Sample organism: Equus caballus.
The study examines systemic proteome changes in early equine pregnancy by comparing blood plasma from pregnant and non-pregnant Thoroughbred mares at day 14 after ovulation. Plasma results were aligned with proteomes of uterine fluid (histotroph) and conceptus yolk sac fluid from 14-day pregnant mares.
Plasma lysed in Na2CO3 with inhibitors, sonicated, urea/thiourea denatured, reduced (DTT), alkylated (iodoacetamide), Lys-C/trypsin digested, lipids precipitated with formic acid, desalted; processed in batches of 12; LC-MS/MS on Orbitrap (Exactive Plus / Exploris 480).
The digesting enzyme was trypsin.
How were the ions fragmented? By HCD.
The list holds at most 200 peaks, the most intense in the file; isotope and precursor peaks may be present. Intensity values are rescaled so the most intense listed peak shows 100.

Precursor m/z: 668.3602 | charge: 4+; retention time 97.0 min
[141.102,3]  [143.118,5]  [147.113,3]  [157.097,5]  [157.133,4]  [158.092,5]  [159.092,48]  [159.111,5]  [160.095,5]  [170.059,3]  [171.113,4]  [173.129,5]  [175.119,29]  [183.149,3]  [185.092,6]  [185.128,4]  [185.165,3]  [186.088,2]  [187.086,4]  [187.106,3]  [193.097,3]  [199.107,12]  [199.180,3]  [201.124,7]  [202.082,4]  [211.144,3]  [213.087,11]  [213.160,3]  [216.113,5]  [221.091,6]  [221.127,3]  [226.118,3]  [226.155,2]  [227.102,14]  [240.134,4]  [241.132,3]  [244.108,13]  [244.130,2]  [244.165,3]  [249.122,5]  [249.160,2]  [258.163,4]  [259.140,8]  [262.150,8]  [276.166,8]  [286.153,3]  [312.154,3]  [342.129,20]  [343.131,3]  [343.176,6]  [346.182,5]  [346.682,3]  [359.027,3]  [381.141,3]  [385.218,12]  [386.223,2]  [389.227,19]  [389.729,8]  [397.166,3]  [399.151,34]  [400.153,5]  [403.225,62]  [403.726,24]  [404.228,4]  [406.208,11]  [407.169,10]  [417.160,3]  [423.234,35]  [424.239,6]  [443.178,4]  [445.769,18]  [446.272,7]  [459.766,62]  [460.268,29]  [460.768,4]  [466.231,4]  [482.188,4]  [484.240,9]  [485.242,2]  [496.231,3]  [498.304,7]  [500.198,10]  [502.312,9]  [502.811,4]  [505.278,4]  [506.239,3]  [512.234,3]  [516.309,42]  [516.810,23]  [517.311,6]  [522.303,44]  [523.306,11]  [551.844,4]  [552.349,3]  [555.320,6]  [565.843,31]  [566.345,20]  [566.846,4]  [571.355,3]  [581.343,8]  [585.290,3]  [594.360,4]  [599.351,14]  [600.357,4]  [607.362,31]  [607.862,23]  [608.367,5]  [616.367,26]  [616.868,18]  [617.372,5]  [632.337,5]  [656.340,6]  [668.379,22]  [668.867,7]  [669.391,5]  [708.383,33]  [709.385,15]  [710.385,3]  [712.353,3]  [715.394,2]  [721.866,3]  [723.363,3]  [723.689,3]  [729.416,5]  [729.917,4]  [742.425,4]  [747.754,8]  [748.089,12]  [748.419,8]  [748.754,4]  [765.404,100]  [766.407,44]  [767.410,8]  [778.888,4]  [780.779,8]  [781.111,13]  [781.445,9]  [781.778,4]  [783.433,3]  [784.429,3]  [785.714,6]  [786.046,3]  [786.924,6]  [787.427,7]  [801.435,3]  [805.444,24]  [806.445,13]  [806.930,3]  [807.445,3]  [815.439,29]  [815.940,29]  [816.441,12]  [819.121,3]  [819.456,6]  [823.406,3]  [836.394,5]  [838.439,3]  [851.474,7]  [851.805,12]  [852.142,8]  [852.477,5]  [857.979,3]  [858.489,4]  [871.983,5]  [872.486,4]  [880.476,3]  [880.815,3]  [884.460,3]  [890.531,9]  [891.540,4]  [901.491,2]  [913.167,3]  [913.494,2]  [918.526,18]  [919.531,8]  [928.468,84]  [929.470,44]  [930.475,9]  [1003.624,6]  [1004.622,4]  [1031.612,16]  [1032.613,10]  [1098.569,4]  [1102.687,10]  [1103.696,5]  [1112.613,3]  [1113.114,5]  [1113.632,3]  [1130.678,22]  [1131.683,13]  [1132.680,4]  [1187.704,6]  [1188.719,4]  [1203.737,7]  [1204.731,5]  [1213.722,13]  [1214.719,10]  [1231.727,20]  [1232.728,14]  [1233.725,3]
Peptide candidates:
#1 LAARQGAHIIVTPEDGIYGWVFTR (confidence 0.99)
Formula: C123H188N34O33; Calculated monoisotopic mass: 2669.4078 Da; Share of listed intensity explained: 75%; Backbone bonds with an ion: 16 of 23; Precursor neutral mass: 2669.412 Da
Explained peaks: 143.118 is internal GI-CO, 157.133 is a2, 158.092 is y1-NH3, 159.092 is W immonium, 160.095 is W immonium iso1, 171.113 is internal GI, 173.129 is internal VT-CO, 175.119 is y1, 185.128 is b2, 185.165 is internal IV-CO, 186.088 is internal QG, 193.097 is internal YG-CO, 199.107 is internal TP, 201.124 is internal VT, 213.160 is internal IV, 216.113 is internal GW-CO, 221.091 is internal YG, 221.127 is internal FT-CO, 227.102 is internal PE, 244.108 is internal GW, 249.122 is internal FT, 259.140 is y2-NH3, 262.150 is b5-NH3^2+, 276.166 is y2, 286.153 is internal WV, 342.129 is internal PED, 343.131 is internal PED iso1, 343.176 is internal GWV, 346.182 is y5-NH3^2+, 346.682 is y5-NH3^2+ iso1, 399.151 is internal PEDG, 400.153 is internal PEDG iso1, 403.225 is b8^2+, 403.726 is b8^2+ iso1, 404.228 is b8^2+ iso2, 406.208 is y3-NH3, 407.169 is internal YGW, 423.234 is y3, 424.239 is y3 iso1, 443.178 is internal TPED, 459.766 is b9^2+, 460.268 is b9^2+ iso1, 460.768 is b9^2+ iso2, 505.278 is y4-NH3, 506.239 is internal YGWV, 512.234 is internal PEDGI, 516.309 is b10^2+, 516.810 is b10^2+ iso1, 517.311 is b10^2+ iso2, 522.303 is y4, 523.306 is y4 iso1, 565.843 is b11^2+, 566.345 is b11^2+ iso1, 566.846 is b11^2+ iso2, 607.362 is b12-H2O^2+, 607.862 is b12-H2O^2+ iso1, 608.367 is b12-H2O^2+ iso2, 616.367 is b12^2+, 616.868 is b12^2+ iso1, 617.372 is b12^2+ iso2, 708.383 is y5, 709.385 is y5 iso1, 710.385 is y5 iso2, 729.416 is b14^2+, 729.917 is b14^2+ iso1, 765.404 is y6, 766.407 is y6 iso1, 767.410 is y6 iso2, 786.924 is b15^2+, 787.427 is b8-H2O, 805.444 is b8, 806.445 is b8 iso1, 806.930 is b16-NH3^2+, 807.445 is b8 iso2, 815.439 is b16^2+, 815.940 is b16^2+ iso1, 816.441 is b16^2+ iso2, 871.983 is b17^2+, 872.486 is b17^2+ iso1, 890.531 is a9, 891.540 is a9 iso1, 918.526 is b9, 919.531 is b9 iso1, 928.468 is y7, 929.470 is y7 iso1, 930.475 is y7 iso2, 1031.612 is b10, 1032.613 is b10 iso1, 1098.569 is y9, 1102.687 is a11, 1103.696 is a11 iso1, 1130.678 is b11, 1131.683 is b11 iso1, 1132.680 is b11 iso2, 1203.737 is a12, 1204.731 is a12 iso1, 1213.722 is b12-H2O, 1214.719 is b12-H2O iso1, 1231.727 is b12, 1232.728 is b12 iso1, 1233.725 is b12 iso2